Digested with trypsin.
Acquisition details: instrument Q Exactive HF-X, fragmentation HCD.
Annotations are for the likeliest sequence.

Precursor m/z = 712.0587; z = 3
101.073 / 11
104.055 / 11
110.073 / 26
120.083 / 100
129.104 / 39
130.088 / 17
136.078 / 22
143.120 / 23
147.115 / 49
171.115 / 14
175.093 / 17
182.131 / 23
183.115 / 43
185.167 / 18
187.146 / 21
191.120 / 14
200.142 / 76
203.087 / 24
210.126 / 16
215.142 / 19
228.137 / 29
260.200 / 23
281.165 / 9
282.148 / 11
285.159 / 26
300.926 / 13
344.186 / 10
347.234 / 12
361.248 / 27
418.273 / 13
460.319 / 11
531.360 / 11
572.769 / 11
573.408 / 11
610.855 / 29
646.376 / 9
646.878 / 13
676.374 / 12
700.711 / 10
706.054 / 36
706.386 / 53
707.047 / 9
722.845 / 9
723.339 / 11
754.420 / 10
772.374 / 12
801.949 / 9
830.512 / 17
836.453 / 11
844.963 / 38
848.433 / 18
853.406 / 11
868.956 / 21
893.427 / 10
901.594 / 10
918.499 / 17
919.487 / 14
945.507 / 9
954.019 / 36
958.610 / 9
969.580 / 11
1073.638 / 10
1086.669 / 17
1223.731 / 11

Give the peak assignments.
147.115  y1
260.200  y2
361.248  y3
460.319  y4
573.408  y5
1086.669  y10
1223.731  y11
844.963  y15²⁺
918.499  y16²⁺
954.019  y17²⁺
228.137  b2
129.104  y1-H2O
130.088  y1-NH3
836.453  y15-NH3²⁺
945.507  y17-NH3²⁺
210.126  b2-H2O
281.165  b3-H2O
282.148  b3-NH3
893.427  b8-H2O
572.769  b10-H2O²⁺
722.845  b13-H2O²⁺
723.339  b13-NH3²⁺
772.374  b14-H2O²⁺
101.073  a1
200.142  a2
706.054  parent-H2O³⁺
706.386  parent-NH3³⁺
143.120  int. VA-CO
171.115  int. VA
187.146  int. TL-CO
215.142  int. TL
110.073  immonium H
120.083  immonium F
136.078  immonium Y

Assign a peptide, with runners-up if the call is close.
QVAFSNTYHNATQVLVTLK, 99%
Probably mixed in: MAFDKDAIIASLK [z=2] - b2 203.087, y3 347.234, y4 418.273, y5 531.360, y8 830.512, y9 958.610, y10 1073.638